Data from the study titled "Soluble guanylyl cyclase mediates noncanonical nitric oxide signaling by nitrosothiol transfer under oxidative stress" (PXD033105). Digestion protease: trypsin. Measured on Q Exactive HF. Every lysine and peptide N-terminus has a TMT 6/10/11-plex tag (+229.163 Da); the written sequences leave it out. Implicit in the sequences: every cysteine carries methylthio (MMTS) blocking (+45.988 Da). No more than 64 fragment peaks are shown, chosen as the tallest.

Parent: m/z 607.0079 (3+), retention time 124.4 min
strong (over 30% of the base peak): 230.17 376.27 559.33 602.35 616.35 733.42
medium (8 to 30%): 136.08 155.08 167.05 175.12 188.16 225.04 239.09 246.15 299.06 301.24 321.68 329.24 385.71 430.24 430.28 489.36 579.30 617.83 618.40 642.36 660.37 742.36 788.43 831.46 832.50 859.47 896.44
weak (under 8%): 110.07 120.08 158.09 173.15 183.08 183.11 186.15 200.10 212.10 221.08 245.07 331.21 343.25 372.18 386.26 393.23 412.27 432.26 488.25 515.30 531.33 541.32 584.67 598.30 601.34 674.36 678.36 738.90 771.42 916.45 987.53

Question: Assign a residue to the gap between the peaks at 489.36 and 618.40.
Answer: It works out to 129.04, which fits glutamate (E) (residue mass 129.04).

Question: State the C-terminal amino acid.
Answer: Lysine, written K.

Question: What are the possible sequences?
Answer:
1. VTETQAQVDELK (confidence 0.99)

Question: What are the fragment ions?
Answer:
cleaved tag	230.17
y1	376.27
b3	559.33
y4	733.42
y2	489.36
b5	788.43
y5	832.50
b1	329.24
b4	660.37
b2	430.28
b4-18	642.36
b6	859.47
y3	618.40
a1	301.24
a3	531.33
int(QA)	200.10
b3-18	541.32
int(DE)	245.07
b7	987.53
p-17^3	601.34
b2-18	412.27

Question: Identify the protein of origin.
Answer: Vesicle-associated membrane protein 7 (Vamp7, Q9JHW5, Rattus norvegicus), residues 126 to 137 (shared; other genes: 1).

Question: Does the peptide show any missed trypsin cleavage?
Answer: Count: 0.